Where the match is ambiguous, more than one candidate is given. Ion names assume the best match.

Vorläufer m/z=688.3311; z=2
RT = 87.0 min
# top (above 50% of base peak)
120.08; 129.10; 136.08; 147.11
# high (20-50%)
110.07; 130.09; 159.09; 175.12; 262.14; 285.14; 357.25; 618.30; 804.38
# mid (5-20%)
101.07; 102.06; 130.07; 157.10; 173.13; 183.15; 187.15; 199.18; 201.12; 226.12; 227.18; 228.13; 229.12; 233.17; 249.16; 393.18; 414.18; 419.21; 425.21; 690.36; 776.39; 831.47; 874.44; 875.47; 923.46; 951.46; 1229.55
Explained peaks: [(147.11, "y1 +K"), (262.14, "y2 +D"), (425.21, "y3 +Y"), (419.21, "b3 +RFD"), (618.30, "b5 +AQ"), (804.38, "b6 +W"), (951.46, "b7 +F"), (1229.55, "b9 +YD"), (129.10, "y1-H2O"), (130.09, "y1-NH3"), (776.39, "a6"), (923.46, "a7"), (101.07, "Imm-Q"), (120.08, "Imm-F"), (136.08, "Imm-Y"), (159.09, "Imm-W")]
Peptide call: RFDAQWFYDK - firm
Molecular formula: C66H86N16O17
Share of listed intensity explained: 60%
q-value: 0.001
Protein's organism: Candida albicans
Precursor neutral mass: 1374.648 Da
Stretches of unproven order: R1-D3, A4-Q5

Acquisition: This sample is of Candida albicans origin. Sample conditions: material: isolated mitochondria; extract: FASP trypsin digest. Protease for the digest: trypsin. Spectra were acquired by HCD fragmentation; the instrument was LTQ Orbitrap Elite.